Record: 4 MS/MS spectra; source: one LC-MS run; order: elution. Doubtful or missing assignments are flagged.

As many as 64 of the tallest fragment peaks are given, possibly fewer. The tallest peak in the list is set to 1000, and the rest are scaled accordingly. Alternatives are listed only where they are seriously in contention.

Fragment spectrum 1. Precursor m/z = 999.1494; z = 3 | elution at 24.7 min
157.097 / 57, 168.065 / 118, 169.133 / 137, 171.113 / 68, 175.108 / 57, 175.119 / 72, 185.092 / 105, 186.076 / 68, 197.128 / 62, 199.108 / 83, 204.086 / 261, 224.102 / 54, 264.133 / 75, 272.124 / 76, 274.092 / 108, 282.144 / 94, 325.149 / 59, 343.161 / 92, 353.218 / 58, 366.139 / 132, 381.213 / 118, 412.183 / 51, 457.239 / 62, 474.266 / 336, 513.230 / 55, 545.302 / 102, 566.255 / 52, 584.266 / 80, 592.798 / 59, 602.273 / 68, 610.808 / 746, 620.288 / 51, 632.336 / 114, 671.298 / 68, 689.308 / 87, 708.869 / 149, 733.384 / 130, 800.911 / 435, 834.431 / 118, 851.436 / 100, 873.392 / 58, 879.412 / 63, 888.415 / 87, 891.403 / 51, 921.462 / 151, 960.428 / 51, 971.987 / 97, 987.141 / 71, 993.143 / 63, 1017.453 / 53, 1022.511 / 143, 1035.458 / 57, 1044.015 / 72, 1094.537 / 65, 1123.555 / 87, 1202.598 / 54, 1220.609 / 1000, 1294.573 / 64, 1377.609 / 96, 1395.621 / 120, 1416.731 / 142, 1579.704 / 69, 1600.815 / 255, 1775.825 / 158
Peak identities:
175.119  y1
474.266  y4
545.302  y5
632.336  y6
733.384  y7
834.431  y8
921.462  y9
1022.511  y10
1123.555  y11
1220.609  y12
610.808  y12^2
1416.731  y14
708.869  y14^2
1600.815  y16
800.911  y16^2
851.436  y17^2
971.987  y20^2
1044.015  y22^2
1094.537  y23^2
620.288  b7
1294.573  b15
1395.621  b16
1579.704  b18
1775.825  b20
457.239  y4-NH3
1202.598  y12-H2O
185.092  b2-H2O
272.124  b3-H2O
343.161  b4-H2O
602.273  b7-H2O
689.308  b8-H2O
891.403  b10-H2O
1035.458  b12-H2O
1377.609  b16-H2O
175.108  a2
993.143  prec-H2O^3
169.133  internal-PV-CO
171.113  internal-TP-CO
197.128  internal-PV
199.108  internal-TP
264.133  internal-PSP-H2O
282.144  internal-PSP
381.213  internal-PSPV
Candidate: TTSASTASTTSGPGSTPSPVPTTSTTSAPTTR
Confidence: very strong, 99%
Bonds covered: 17 of 31 | Order not shown by the fragments: T1-A7, S8-T9, S11-G12, P13-S15, P17-S18, P19-V20, P29-T31

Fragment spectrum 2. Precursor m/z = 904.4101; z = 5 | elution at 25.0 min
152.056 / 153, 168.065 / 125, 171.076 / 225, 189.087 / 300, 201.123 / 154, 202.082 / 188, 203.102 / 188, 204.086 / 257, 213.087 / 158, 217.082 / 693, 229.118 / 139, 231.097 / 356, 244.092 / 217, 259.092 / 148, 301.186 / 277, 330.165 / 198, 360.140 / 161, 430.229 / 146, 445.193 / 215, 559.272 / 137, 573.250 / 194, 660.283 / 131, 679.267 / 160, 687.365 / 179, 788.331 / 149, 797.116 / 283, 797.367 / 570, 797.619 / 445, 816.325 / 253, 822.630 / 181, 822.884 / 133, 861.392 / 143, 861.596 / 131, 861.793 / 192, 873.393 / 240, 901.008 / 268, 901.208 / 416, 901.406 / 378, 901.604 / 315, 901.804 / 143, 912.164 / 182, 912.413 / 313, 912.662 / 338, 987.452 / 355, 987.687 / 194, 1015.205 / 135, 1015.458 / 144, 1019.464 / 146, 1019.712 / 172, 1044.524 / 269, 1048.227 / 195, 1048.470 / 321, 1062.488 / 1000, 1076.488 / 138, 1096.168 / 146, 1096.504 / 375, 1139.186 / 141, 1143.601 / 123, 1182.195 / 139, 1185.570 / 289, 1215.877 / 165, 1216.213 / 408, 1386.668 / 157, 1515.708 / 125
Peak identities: -
Candidate: unknown

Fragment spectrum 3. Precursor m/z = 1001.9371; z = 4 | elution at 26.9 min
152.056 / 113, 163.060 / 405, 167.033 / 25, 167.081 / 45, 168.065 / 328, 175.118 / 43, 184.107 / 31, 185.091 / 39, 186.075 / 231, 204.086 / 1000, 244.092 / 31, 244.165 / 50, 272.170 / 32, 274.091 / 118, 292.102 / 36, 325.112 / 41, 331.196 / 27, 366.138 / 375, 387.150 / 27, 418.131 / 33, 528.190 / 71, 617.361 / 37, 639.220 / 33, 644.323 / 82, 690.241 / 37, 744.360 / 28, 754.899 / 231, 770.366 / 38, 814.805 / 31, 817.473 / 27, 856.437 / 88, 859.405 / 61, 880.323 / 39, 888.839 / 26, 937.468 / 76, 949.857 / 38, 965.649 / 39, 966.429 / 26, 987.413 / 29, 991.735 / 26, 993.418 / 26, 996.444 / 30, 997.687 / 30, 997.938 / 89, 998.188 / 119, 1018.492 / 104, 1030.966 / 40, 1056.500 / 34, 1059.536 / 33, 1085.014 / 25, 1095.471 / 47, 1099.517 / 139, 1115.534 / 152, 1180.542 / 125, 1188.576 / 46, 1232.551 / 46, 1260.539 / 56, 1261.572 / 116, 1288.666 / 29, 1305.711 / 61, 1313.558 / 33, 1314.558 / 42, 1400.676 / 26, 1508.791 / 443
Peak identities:
244.165  y2
331.196  y3
644.323  y6
859.405  y8
1059.536  y10
1188.576  y11
1115.534  y21^2
814.805  b14^2
1180.542  y22-NH3^2
Candidate: (pyro)-QMNENSVTHC(cam)SENNM(ox)PSSDLADEKVETVSQPSESPK
Confidence: weak, 50%
Could also be: (pyro)-QM(ox)NENSVTHC(cam)SENNMPSSDLADEKVETVSQPSESPK [very weak, 10%]; something else [weak, 40%]
Same sequence; the site is what is uncertain.

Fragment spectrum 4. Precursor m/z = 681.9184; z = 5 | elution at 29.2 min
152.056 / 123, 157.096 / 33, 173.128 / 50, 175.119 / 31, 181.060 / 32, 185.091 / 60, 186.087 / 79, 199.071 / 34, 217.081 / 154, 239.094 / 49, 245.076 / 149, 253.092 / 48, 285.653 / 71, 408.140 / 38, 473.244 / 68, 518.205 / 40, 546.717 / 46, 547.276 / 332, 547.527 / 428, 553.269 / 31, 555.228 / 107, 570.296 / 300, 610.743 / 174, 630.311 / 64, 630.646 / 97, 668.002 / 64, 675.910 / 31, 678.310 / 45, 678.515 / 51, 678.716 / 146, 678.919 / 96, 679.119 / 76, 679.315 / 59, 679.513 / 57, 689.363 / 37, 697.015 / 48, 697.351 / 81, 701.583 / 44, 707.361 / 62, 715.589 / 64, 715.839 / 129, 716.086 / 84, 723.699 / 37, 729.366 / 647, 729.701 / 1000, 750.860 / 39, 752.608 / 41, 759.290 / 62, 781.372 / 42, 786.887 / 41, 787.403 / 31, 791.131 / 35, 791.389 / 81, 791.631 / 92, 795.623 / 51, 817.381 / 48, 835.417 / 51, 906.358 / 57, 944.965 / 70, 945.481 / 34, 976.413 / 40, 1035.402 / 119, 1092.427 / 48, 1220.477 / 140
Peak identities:
175.119  y1
473.244  y4
570.296  y5
285.653  y5^2
707.361  y6
835.417  y7
689.363  y12^2
944.965  y17^2
630.311  y17^3
668.002  y18^3
697.015  y19^3
729.366  y20^3
245.076  b2
408.140  b3
759.290  b6
906.358  b7
1035.402  b8
518.205  b8^2
1092.427  b9
546.717  b9^2
1220.477  b10
610.743  b10^2
553.269  y5-NH3
217.081  a2
678.310  prec-H2O^5
678.515  prec-NH3^5
157.096  internal-PS-CO
185.091  internal-PS
186.087  internal-GQ
253.092  internal-HD
630.646  y17^3 isotope
678.716  prec-NH3^5 isotope
678.919  prec-NH3^5 2nd isotope
679.119  prec-NH3^5 3rd isotope
697.351  y19^3 isotope
729.701  y20^3 isotope
Candidate: DEYVHDFEGQPSLSTEGHSIQTIQHPPSNR
Confidence: very strong, 99%
Bonds covered: 16 of 29 | Order not shown by the fragments: D1-E2, V4-D6, S14-H18, S19-I23, P27-N29

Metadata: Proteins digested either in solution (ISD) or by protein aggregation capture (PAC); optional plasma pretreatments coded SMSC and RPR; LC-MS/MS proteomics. Protease for the digest: trypsin. Method used for fragmentation: HCD.